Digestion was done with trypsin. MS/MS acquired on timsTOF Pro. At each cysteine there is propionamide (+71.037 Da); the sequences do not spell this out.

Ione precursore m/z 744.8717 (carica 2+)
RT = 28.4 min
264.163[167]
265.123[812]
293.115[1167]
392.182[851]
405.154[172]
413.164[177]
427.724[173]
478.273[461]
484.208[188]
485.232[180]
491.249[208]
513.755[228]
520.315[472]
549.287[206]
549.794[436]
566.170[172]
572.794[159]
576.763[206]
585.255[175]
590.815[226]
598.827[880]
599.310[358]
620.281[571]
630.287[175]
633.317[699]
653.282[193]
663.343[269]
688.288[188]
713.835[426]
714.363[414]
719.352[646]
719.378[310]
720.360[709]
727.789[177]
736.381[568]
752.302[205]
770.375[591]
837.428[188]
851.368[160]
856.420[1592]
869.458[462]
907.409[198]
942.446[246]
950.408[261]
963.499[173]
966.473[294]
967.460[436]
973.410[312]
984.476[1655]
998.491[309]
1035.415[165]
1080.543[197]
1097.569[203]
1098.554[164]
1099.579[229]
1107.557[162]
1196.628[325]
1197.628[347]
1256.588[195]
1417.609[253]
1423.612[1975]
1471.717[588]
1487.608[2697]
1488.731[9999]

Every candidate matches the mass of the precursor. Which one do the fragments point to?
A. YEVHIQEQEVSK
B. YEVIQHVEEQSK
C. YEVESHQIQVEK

Choose B, YEVIQHVEEQSK. Matches (b and y ions) = 9 for A, 16 for B and 7 for C.

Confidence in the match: 0.99
Matched peaks: 265.123 [a2], 293.115 [b2], 392.182 [b3], 491.249 [y4], 549.287 [y9^2+], 598.827 [y10^2+], 620.281 [y5], 633.317 [b5], 663.343 [y11^2+], 719.352 [y6], 770.375 [b6], 856.420 [y7], 869.458 [b7], 966.473 [y8-18], 967.460 [y8-17], 984.476 [y8], 998.491 [b8], 1080.543 [y9-17], 1097.569 [y9], 1196.628 [y10], 1197.628 [y10 isotope], 1488.731 [precursor]